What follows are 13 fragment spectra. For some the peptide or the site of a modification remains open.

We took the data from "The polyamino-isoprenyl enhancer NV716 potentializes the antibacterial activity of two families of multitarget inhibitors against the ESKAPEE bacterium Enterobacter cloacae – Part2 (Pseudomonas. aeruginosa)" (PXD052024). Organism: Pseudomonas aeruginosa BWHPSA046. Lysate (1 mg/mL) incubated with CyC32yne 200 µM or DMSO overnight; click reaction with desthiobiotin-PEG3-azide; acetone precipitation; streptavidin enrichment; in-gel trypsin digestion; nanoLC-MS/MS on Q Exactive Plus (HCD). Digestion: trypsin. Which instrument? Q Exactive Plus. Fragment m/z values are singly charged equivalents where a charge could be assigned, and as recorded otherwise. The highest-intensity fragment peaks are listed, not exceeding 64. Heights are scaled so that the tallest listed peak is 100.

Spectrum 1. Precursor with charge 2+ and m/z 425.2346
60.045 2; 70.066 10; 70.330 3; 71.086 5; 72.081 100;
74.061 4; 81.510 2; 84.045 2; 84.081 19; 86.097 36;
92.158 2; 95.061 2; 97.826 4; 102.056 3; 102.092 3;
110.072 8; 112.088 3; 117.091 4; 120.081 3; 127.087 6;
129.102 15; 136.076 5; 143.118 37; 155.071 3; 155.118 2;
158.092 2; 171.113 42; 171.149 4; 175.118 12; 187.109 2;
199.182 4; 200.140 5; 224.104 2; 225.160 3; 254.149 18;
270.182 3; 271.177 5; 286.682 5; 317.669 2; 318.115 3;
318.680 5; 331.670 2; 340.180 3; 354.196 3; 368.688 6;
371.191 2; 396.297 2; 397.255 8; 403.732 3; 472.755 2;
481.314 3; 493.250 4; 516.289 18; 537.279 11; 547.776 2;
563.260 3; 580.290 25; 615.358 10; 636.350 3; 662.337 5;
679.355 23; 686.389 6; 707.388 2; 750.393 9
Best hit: VAVSK[Carbamyl]M[Oxidation]R
Match confidence: 90%
Other candidates: none
Chemical formula: C34H64N12O11S
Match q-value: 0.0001
Stretches of unproven order: K5-M6
Interpreted peaks: 60.05 Imm-S | 72.08 Imm-V | 112.09 Imm-R-NH3 | 143.12 a2 | 158.09 y1-NH3 | 171.11 b2 | 175.12 y1 | 187.11 VS internal | 270.18 b3 | 331.67 y5-NH3(2+) | 340.18 y5(2+) | 493.25 y3 | 516.29 y4-CH4SO | 563.26 y4-NH3 | 580.29 y4 | 615.36 y5-CH4SO | 662.34 y5-NH3 | 679.36 y5 | 686.39 y6-CH4SO | 750.39 y6

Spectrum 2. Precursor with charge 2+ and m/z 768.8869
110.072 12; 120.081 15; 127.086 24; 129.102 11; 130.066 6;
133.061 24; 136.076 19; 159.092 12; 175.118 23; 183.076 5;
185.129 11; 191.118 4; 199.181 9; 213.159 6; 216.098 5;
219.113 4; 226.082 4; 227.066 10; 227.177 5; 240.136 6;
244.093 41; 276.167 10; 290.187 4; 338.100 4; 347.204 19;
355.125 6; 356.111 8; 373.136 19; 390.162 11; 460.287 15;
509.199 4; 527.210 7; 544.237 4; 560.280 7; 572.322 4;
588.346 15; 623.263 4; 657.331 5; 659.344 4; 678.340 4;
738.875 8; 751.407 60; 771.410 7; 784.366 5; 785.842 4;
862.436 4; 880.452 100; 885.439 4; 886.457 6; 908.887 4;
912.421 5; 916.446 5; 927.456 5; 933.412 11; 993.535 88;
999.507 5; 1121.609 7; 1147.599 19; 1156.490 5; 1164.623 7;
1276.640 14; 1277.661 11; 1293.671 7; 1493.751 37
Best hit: DQEK[Carbamyl]LEYQLATR
Match confidence: 90%
Other candidates: none
Chemical formula: C65H105N19O24
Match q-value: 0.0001
Stretches of unproven order: D1-Q2
Interpreted peaks: 136.08 Imm-Y | 175.12 y1 | 185.13 LA internal | 216.10 a2 | 226.08 b2-H2O | 227.07 b2-NH3 | 244.09 b2 | 276.17 y2 | 347.20 y3 | 355.13 b3-H2O | 356.11 b3-NH3 | 373.14 b3 | 460.29 y4 | 527.21 b4-NH3 | 544.24 b4 | 588.35 y5 | 751.41 y6 | 862.44 y7-H2O | 880.45 y7 | 993.54 y8 | 1147.60 y9-NH3 | 1164.62 y9 | 1276.64 y10-NH3 | 1293.67 y10

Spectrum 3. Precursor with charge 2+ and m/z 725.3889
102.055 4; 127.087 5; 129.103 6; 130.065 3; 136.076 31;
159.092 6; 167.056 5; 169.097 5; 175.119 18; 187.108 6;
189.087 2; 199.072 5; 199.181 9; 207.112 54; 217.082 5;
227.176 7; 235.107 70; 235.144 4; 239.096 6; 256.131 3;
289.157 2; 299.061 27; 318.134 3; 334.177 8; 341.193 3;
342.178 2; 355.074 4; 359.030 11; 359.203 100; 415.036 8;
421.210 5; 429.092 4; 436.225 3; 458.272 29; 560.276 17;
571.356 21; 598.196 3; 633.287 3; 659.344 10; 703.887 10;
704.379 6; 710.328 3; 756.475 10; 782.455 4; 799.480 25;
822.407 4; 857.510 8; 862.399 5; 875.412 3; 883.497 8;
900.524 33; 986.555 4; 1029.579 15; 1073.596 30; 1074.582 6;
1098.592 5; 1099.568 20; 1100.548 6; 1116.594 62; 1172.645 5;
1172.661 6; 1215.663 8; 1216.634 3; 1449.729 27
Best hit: AYVSETGK[Carbamyl]IVPSR
Match confidence: 90%
Other candidates: none
Chemical formula: C63H104N18O21
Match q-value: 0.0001
Stretches of unproven order: A1-Y2, G7-K8, P11-S12
Interpreted peaks: 102.06 Imm-E | 136.08 Imm-Y | 169.10 VS-H2O internal | 175.12 y1 | 187.11 VS internal | 189.09 SE-CO internal | 199.07 SE-H2O internal | 207.11 a2 | 217.08 SE internal | 235.11 b2 | 334.18 b3 | 341.19 y3-H2O | 342.18 y3-NH3 | 359.20 y3 | 421.21 b4 | 458.27 y4 | 571.36 y5 | 633.29 b6-H2O | 782.46 y7-NH3 | 799.48 y7 | 862.40 b8-NH3 | 883.50 y8-NH3 | 900.52 y8 | 1029.58 y9 | 1098.59 y10-H2O | 1099.57 y10-NH3 | 1116.59 y10 | 1215.66 y11

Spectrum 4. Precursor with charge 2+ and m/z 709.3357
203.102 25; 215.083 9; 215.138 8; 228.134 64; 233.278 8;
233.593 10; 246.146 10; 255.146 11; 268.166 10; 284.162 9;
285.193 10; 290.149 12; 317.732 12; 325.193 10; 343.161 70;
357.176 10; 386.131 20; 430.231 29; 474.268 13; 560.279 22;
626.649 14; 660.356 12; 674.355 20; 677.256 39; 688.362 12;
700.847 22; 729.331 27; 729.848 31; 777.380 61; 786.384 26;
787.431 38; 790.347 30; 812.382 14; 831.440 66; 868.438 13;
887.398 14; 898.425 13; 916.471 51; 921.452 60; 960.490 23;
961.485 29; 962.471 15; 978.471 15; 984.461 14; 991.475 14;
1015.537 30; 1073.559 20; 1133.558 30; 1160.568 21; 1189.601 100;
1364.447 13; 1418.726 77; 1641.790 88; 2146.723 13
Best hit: M[Oxidation]QASGE[Carbamidomethyl]IPTPSVQ
Match confidence: 30%
Other candidates: none
Interpreted peaks: 228.13 y2-H2O | 246.15 y2 | 430.23 y4 | 677.26 b6 | 790.35 b7 | 887.40 b8

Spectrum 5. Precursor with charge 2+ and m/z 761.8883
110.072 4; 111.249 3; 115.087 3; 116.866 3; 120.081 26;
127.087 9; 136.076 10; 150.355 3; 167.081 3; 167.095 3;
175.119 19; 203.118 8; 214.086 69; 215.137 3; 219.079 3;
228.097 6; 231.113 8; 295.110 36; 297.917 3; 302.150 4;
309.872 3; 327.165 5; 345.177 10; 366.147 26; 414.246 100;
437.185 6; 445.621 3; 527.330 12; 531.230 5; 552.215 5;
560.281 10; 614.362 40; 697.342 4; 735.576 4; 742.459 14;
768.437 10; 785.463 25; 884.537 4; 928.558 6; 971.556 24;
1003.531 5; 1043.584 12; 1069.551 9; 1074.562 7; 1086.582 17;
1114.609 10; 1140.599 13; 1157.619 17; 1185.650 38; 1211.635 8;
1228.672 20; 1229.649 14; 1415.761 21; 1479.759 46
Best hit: FM[Oxidation]AADSVK[Carbamyl]SIPAAR
Match confidence: 90%
Other candidates: none
Chemical formula: C65H107N19O21S
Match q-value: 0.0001
Stretches of unproven order: F1-M2, P11-A13
Interpreted peaks: 120.08 Imm-F | 175.12 y1 | 219.08 M[Oxidation]A internal | 231.11 b2-CH4SO | 295.11 b2 | 302.15 b3-CH4SO | 366.15 b3 | 414.25 y4 | 437.19 b4 | 527.33 y5 | 552.22 b5 | 614.36 y6 | 768.44 y7-NH3 | 785.46 y7 | 884.54 y8 | 971.56 y9 | 1069.55 y10-NH3 | 1086.58 y10 | 1140.60 y11-NH3 | 1157.62 y11 | 1211.64 y12-NH3 | 1228.67 y12

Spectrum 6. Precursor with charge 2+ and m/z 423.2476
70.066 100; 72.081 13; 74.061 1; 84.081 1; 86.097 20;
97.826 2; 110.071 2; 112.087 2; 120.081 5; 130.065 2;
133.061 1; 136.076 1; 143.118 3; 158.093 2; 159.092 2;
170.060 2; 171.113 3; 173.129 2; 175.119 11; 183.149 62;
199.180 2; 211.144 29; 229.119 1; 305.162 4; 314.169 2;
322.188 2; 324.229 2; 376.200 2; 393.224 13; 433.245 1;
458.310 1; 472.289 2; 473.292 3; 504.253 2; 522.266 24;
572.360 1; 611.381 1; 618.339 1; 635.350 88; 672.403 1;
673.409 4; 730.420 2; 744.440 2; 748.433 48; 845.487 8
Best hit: PLLEAFR
Match confidence: 99%
Other candidates: none
Chemical formula: C40H64N10O10
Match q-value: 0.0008
Stretches of unproven order: none
Interpreted peaks: 70.07 Imm-P | 86.10 Imm-L/I | 112.09 Imm-R-NH3 | 120.08 Imm-F | 158.09 y1-NH3 | 175.12 y1 | 183.15 a2 | 211.14 b2 | 305.16 y2-NH3 | 314.17 LEA internal | 322.19 y2 | 324.23 b3 | 376.20 y3-NH3 | 393.22 y3 | 504.25 y4-H2O | 522.27 y4 | 635.35 y5 | 730.42 y6-H2O | 748.43 y6 | 845.49 p

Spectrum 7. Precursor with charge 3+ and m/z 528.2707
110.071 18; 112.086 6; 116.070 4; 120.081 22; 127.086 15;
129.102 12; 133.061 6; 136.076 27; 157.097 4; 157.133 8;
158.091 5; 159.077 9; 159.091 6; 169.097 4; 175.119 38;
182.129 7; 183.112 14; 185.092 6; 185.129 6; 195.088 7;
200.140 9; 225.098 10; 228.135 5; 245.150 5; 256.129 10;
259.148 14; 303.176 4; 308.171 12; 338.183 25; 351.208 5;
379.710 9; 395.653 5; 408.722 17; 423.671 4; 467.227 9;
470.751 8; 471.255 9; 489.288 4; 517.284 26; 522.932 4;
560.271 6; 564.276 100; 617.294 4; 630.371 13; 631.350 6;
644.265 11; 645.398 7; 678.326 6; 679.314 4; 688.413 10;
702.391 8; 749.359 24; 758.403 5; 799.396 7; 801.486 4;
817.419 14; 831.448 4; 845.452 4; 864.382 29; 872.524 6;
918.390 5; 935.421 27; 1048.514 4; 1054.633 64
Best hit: QVIGHLAN[Deamidated]ANPEYR
Match confidence: 99%
Other candidates: none
Chemical formula: C69H107N21O22
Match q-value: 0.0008
Stretches of unproven order: Q1-V2, I3-H5
Interpreted peaks: 110.07 Imm-H | 112.09 Imm-R-NH3 | 136.08 Imm-Y | 157.13 LA-CO internal | 158.09 y1-NH3 | 175.12 y1 | 185.13 LA internal | 195.09 GH internal | 200.14 a2 | 228.14 b2 | 259.15 b5-H2O(2+) | 308.17 IGH internal | 338.18 y2 | 351.21 b7-H2O(2+) | 408.72 b8-H2O(2+) | 467.23 y3 | 517.28 b5-H2O | 564.28 y4 | 630.37 b6-H2O | 631.35 b6-NH3 | 678.33 y5 | 702.39 b7-NH3 | 749.36 y6 | 817.42 b8-NH3 | 864.38 y7 | 918.39 y8-NH3 | 935.42 y8 | 1048.51 y9

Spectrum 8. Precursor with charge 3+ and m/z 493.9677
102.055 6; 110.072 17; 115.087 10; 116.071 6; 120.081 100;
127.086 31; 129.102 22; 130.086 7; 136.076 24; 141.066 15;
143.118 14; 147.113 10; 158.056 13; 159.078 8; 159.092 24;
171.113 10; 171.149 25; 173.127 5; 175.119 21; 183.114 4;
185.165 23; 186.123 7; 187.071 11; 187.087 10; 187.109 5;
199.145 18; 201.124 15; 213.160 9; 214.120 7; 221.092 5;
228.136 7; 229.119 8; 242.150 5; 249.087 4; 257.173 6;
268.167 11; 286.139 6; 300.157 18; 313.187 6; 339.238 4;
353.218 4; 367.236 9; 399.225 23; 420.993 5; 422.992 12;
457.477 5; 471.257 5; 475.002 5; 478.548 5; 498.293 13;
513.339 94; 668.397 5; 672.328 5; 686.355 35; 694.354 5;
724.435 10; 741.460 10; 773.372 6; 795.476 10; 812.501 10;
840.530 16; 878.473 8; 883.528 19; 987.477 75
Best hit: ADLVVVAAGK[Carbamyl]PGLVK
Match confidence: 90%
Other candidates: none
Chemical formula: C67H118N18O19
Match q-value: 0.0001
Stretches of unproven order: A1-D2, G9-K10, P11-V14
Interpreted peaks: 129.10 y1-H2O | 130.09 y1-NH3 | 147.11 y1 | 159.08 a2 | 187.07 b2 | 242.15 VAA internal | 257.17 y5(2+) | 268.17 PGL internal | 300.16 b3 | 367.24 PGLV internal | 399.23 b4 | 498.29 b5 | 513.34 y5 | 668.40 b7 | 724.44 y7-NH3 | 741.46 y7 | 795.48 y8-NH3 | 812.50 y8 | 883.53 y9

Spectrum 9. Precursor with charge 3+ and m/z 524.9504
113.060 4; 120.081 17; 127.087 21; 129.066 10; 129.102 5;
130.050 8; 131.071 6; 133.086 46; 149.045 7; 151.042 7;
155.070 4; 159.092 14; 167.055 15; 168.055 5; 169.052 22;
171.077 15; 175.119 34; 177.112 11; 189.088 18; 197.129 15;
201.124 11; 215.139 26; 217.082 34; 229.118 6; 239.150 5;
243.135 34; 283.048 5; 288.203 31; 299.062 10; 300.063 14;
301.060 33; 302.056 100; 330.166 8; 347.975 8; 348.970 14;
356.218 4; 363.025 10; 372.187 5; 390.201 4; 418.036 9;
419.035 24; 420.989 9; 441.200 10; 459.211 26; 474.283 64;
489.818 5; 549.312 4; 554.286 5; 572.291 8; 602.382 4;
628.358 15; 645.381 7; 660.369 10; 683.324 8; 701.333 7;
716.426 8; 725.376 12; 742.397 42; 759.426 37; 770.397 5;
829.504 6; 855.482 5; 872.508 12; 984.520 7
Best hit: TDLELELNK[Carbamyl]WIR
Match confidence: 90%
Other candidates: none
Chemical formula: C70H113N19O22
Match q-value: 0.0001
Stretches of unproven order: T1-D2
Interpreted peaks: 159.09 Imm-W | 175.12 y1 | 189.09 a2 | 217.08 b2 | 288.20 y2 | 330.17 b3 | 356.22 LEL internal | 441.20 b4-H2O | 459.21 b4 | 474.28 y3 | 549.31 y8-NH3(2+) | 554.29 b5-H2O | 572.29 b5 | 628.36 y4-NH3 | 645.38 y4 | 683.32 b6-H2O | 701.33 b6 | 742.40 y5-NH3 | 759.43 y5 | 855.48 y6-NH3 | 872.51 y6 | 984.52 y7-NH3

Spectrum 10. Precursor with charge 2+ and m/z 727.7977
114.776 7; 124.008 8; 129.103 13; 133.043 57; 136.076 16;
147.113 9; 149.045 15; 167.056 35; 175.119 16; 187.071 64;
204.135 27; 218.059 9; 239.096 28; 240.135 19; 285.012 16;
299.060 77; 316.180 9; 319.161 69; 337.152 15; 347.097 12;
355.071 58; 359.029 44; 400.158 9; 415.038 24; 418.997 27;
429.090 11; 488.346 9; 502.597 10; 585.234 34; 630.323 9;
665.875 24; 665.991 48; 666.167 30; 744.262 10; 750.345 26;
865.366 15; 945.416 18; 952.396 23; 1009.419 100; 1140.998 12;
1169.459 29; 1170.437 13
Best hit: EGVC[Carbamidomethyl]GSDGM[Oxidation]NIN[Deamidated]GK
Match confidence: 98%
Other candidates: none
Chemical formula: C55H91N17O25S2
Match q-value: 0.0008
Stretches of unproven order: E1-G2, G8-I11
Interpreted peaks: 129.10 y1-H2O | 133.04 Imm-C(cam) | 147.11 y1 | 187.07 b2 | 204.14 y2 | 319.16 y3 | 585.23 y11(2+) | 744.26 b8-H2O | 750.35 y7 | 865.37 y8 | 952.40 y9 | 1009.42 y10 | 1169.46 y11

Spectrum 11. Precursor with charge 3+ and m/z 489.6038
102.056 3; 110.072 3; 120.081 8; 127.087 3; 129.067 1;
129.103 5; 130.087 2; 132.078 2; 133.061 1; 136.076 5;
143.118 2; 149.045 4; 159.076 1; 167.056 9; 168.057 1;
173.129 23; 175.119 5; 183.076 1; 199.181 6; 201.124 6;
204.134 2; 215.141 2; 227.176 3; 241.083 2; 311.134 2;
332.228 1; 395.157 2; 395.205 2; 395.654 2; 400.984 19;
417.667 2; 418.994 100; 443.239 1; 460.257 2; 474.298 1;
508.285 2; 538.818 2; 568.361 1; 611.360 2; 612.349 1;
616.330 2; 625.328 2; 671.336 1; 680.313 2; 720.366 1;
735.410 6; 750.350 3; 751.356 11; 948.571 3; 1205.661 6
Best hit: SLEEQGLVHVK[Carbamyl]GK
Match confidence: 25%
Other candidates: none
Interpreted peaks: 102.06 Imm-E | 110.07 Imm-H | 129.10 y1-H2O | 130.09 y1-NH3 | 173.13 a2 | 201.12 b2 | 204.13 y2 | 474.30 y4 | 611.36 y5 | 625.33 y11-NH3(2+)

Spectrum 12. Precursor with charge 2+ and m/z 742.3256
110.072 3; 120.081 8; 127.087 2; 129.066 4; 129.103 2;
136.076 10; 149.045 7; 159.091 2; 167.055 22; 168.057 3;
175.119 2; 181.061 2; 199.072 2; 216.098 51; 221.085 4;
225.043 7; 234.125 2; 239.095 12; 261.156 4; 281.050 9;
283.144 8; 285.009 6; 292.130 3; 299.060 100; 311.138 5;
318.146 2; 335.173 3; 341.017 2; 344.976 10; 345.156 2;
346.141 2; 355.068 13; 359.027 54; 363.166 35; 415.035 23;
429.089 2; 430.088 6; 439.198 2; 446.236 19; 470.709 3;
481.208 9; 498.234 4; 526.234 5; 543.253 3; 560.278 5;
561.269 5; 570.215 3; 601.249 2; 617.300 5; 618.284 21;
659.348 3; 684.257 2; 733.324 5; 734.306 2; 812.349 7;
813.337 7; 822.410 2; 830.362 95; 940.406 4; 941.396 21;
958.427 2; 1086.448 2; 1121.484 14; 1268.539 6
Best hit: TNFYQPDGN[Deamidated]GQNK
Match confidence: 85%
Other candidates: none
Chemical formula: C63H90N18O24
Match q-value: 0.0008
Stretches of unproven order: T1-N2, P6-D7, G10-Q11, N12-K13
Interpreted peaks: 120.08 Imm-F | 129.10 y1-H2O | 136.08 Imm-Y | 199.07 b2-NH3 | 216.10 b2 | 261.16 y2 | 283.14 FY-CO internal | 292.13 YQ internal | 311.14 FY internal | 335.17 a3 | 345.16 b3-H2O | 346.14 b3-NH3 | 363.17 b3 | 439.20 FYQ internal | 446.24 y4 | 470.71 y9-H2O(2+) | 498.23 a4 | 526.23 b4 | 561.27 y5 | 570.22 PDGN[Deamidated]GQ internal | 618.28 y6 | 812.35 y8-H2O | 813.34 y8-NH3 | 830.36 y8 | 940.41 y9-H2O | 941.40 y9-NH3 | 958.43 y9 | 1121.48 y10

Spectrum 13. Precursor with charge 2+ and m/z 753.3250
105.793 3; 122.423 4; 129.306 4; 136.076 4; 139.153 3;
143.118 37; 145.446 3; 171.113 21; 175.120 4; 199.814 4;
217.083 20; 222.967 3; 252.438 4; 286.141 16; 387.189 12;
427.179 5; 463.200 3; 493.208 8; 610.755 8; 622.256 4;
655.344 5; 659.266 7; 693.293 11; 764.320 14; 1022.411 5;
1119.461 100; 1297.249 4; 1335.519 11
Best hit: AVDTPEEAAEAC[Carbamidomethyl]DK
Match confidence: 99%
Other candidates: none
Chemical formula: C60H96N16O27S
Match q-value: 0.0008
Stretches of unproven order: A1-V2, A11-K14
Interpreted peaks: 143.12 a2 | 171.11 b2 | 217.08 DT internal | 286.14 b3 | 387.19 b4 | 493.21 y4 | 610.76 y11(2+) | 622.26 y5 | 659.27 y12-H2O(2+) | 693.29 y6 | 764.32 y7 | 1022.41 y9 | 1119.46 y10 | 1335.52 y12